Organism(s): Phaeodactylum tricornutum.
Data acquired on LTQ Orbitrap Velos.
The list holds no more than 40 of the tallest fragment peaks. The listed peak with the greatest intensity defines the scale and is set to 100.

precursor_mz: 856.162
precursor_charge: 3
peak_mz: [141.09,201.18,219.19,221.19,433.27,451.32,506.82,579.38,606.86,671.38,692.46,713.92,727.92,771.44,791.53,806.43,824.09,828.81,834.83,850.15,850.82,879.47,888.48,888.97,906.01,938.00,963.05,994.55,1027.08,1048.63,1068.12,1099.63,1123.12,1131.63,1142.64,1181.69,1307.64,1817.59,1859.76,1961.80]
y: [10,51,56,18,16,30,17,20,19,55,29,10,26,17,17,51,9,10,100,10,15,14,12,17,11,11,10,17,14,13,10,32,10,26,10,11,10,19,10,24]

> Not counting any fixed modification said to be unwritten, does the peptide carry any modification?
Yes, the following: an iTRAQ 8-plex tag on the N-terminus, an iTRAQ 8-plex tag on K3, oxidation on M10 and an iTRAQ 8-plex tag on K14.

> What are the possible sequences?
[+304.2054]-QFK[+304.2054]AEEISSM[+15.9949]VLQK[+304.2054] 99%

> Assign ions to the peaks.
- b1, 433.27
- y1, 451.32
- b3^2, 506.82
- y2, 579.38
- b5^2, 606.86
- b6^2, 671.38
- y3, 692.46
- b7^2, 727.92
- b8^2, 771.44
- y4, 791.53
- precursor-CH4SO^3, 834.83
- precursor-H2O^3, 850.15
- b10-H2O^2, 879.47
- b10^2, 888.48
- b10^2+i, 888.97
- b11^2, 938.00
- b12^2, 994.55
- y7-CH4SO, 1048.63

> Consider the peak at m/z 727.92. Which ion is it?
The identity of the m/z 727.92 peak is b7^2: the first 7 residues (QFKAEEI), charge 2+.

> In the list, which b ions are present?
b1, b3, b5, b6, b7, b8, b10, b11 and b12.

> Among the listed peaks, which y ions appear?
y1, y2, y3 and y4.